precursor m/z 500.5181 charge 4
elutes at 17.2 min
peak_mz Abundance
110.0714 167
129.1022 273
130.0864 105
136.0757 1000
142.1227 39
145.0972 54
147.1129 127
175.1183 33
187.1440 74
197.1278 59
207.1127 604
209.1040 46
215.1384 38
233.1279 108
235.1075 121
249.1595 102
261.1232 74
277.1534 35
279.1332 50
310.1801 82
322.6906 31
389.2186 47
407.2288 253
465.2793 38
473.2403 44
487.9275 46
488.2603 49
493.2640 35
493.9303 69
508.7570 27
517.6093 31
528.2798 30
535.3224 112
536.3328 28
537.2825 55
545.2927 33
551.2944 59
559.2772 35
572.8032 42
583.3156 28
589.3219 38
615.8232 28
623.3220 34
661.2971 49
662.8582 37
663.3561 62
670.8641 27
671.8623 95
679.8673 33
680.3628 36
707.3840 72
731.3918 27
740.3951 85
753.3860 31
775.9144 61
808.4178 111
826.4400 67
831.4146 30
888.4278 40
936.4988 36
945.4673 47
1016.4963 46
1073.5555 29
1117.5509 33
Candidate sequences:
* AYLTAHQRLHTGDKPYK: 0.99
Modifications: none
Molecular formula: C90H139N27O25
Precursor mass error: -0.1 ppm
Share of listed intensity explained: 80%
Bond coverage: 12 of 16
Observed mass: 1998.043 Da
Order not fixed by the main ion series: A1-Y2, Q7-L9, G12-D13
Fragment annotation: y1 = 147.1129, y2 = 310.1801, y3 = 407.2288, y4 = 535.3224, y6 = 707.3840, y7 = 808.4178, y8 = 945.4673, y8^2 = 473.2403, y11^2 = 671.8623, y12^2 = 740.3951, y12^3 = 493.9303, y13^2 = 775.9144, y13^3 = 517.6093, y14^2 = 826.4400, y14^3 = 551.2944, b2 = 235.1075, y1-H2O = 129.1022, y1-NH3 = 130.0864, y3-H2O = 389.2186, y11-H2O^2 = 662.8582, y11-NH3^2 = 663.3561, y12-H2O^2 = 731.3918, a2 = 207.1127, int. LT-CO = 187.1440, int. LT-H2O = 197.1278, int. AH = 209.1040, int. LT = 215.1384, int. PY-CO = 233.1279, int. YL-CO = 249.1595, int. PY = 261.1232, int. YL = 277.1534, int. AHQR = 493.2640, Imm-H = 110.0714, Imm-Y = 136.0757

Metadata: Conditions of this sample: run type: standard. The method of fragmentation was HCD. The sample consists of synthetic peptides.